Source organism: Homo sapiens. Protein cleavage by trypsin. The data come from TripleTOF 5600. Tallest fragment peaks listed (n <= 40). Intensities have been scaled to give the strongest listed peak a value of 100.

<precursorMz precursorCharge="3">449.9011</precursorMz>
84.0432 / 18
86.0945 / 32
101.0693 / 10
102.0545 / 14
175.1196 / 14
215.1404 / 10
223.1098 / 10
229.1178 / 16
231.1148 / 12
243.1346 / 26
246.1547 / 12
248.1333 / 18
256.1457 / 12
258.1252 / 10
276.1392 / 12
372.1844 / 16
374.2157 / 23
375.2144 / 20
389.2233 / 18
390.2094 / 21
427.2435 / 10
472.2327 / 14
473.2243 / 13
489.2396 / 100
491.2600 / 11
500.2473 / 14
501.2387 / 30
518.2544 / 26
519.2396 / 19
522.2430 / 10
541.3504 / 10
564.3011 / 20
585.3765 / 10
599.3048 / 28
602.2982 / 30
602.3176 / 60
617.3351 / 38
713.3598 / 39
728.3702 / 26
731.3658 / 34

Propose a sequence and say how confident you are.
{"QFLEVELDQAR": 0.99}

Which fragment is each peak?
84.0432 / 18 Imm-E-H2O
86.0945 / 32 Imm-L/I
101.0693 / 10 a1
102.0545 / 14 Imm-E
175.1196 / 14 y1
215.1404 / 10 int(LE-CO)
223.1098 / 10 ?
229.1178 / 16 int(EV)
231.1148 / 12 ?
243.1346 / 26 int(LE)
246.1547 / 12 y2
248.1333 / 18 ?
256.1457 / 12 ?
258.1252 / 10 b2-H2O
276.1392 / 12 b2
372.1844 / 16 b3-NH3
374.2157 / 23 y3
375.2144 / 20 ?
389.2233 / 18 b3
390.2094 / 21 ?
427.2435 / 10 ?
472.2327 / 14 ?
473.2243 / 13 ?
489.2396 / 100 y4
491.2600 / 11 ?
500.2473 / 14 b4-H2O
501.2387 / 30 b4-NH3
518.2544 / 26 b4
519.2396 / 19 ?
522.2430 / 10 ?
541.3504 / 10 ?
564.3011 / 20 ?
585.3765 / 10 ?
599.3048 / 28 ?
602.2982 / 30 ?
602.3176 / 60 y5
617.3351 / 38 b5
713.3598 / 39 y6-H2O
728.3702 / 26 b6-H2O
731.3658 / 34 y6